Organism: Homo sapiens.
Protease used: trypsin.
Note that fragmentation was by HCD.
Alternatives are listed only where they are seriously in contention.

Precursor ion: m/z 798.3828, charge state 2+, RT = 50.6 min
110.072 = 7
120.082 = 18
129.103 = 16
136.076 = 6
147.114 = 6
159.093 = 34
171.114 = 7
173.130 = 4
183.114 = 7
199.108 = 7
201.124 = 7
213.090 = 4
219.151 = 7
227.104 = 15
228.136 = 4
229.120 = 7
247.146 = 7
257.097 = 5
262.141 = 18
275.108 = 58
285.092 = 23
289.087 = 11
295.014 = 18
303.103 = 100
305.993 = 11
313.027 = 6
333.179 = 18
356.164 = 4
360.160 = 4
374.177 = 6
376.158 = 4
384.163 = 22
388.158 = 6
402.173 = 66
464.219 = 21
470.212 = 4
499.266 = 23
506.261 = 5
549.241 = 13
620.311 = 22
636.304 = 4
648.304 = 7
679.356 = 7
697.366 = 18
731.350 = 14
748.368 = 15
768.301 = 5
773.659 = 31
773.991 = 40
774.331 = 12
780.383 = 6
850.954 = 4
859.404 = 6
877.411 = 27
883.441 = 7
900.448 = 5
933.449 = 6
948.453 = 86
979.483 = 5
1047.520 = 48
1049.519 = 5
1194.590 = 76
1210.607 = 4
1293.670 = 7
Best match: (ac)-EMVFVAEQGVMADK
ID confidence: 0.99
Calculated monoisotopic mass: 1594.7371 Da; Mass error: +8.7 ppm; Intensity explained: 66%; Backbone bonds with an ion: 11 of 13; From protein: SH3 domain-binding protein 5-like (SH3BP5L, Q7L8J4); Precursor neutral mass: 1594.751 Da; Residues the ladder does not order: E1-M2, G9-V10
Peak labels: 120.082 -> F immonium, 129.103 -> y1-H2O, 147.114 -> y1, 171.114 -> internal VA, 219.151 -> internal VF-CO, 247.146 -> internal VF, 262.141 -> y2, 275.108 -> a2, 285.092 -> b2-H2O, 303.103 -> b2, 333.179 -> y3, 374.177 -> a3, 384.163 -> b3-H2O, 402.173 -> b3, 464.219 -> y4, 549.241 -> b4, 620.311 -> y6, 648.304 -> b5, 731.350 -> y7-NH3, 748.368 -> y7, 859.404 -> y8-H2O, 877.411 -> y8, 948.453 -> y9, 1047.520 -> y10, 1194.590 -> y11, 1293.670 -> y12